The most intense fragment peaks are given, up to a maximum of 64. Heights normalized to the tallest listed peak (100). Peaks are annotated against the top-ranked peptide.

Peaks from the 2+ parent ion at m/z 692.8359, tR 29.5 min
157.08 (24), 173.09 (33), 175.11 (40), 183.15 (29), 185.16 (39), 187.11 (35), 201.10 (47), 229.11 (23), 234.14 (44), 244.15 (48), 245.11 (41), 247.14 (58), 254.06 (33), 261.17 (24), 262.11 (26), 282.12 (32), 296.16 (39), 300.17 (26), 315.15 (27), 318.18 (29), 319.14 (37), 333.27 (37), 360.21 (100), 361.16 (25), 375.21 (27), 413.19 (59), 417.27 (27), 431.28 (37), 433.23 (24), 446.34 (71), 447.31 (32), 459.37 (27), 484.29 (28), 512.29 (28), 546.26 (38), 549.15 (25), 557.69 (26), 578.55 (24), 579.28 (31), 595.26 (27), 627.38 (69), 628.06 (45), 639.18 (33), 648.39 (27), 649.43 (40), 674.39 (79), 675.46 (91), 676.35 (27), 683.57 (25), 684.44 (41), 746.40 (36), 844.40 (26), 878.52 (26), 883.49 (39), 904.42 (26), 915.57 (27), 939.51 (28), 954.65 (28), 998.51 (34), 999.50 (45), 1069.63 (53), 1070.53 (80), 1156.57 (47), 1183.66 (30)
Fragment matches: 446.34 is y3 +WLK, 675.46 is y5 +TQ, 746.40 is y6 +A, 883.49 is y7 +H, 954.65 is y8 +A, 1069.63 is y9 +D, 1156.57 is y10 +S, 627.38 is y11²⁺ +P, 229.11 is b2 +MP, 431.28 is b4 +SD, 639.18 is b6 +AH, 939.51 is b9 +ATQ, 413.19 is b4-H2O, 484.29 is b5-H2O, 201.10 is a2, 676.35 is y5 M+1
Ranked matches:
1. MPSDAHATQWLK, 0.98
Formula: C61H93N17O18S; Intensity explained: 30%; Cleavages seen: 8 of 11; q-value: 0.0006; Measured neutral mass: 1383.657 Da; Order not fixed by the main ion series: T8-Q9, W10-K12

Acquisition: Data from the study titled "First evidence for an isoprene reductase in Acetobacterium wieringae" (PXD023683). The sample: organism: enrichment culture (Acetobacterium wieringae and Comamonas sp.); material: cells; medium: H2/bicarbonate minimal medium; treatment: no isoprene; time: 10 days. The digest was prepared with trypsin. The instrument in this experiment was Orbitrap Fusion Lumos; ions were fragmented by HCD. Low-resolution MS/MS; allow 0.5 m/z on fragment masses.